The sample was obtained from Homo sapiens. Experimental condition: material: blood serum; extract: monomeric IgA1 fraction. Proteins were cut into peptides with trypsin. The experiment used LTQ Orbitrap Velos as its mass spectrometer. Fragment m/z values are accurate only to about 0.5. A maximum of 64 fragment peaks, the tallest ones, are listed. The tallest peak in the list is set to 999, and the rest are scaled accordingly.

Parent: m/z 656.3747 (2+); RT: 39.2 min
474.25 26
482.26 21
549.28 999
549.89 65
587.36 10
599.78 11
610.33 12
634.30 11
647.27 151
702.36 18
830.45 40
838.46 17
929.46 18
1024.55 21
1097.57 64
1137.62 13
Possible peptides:
1. LTPAVQDLWLR [99%]
Chemical formula: C61H98N16O16
Theoretical neutral mass: 1310.7347 Da
Mass error: +0.1 ppm
Share of listed intensity explained: 92%
Cleavages seen: 7 of 10
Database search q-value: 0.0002
Measured neutral mass: 1310.735 Da
Residues the ladder does not order: L1-T2, P3-V5
Ion assignments: 474.25 (y3), 482.26 (b5), 549.28 (y9^2), 587.36 (y4), 610.33 (b6), 647.27 (precursor-H2O^2), 830.45 (y6), 838.46 (b8), 1024.55 (b9), 1097.57 (y9), 1137.62 (b10)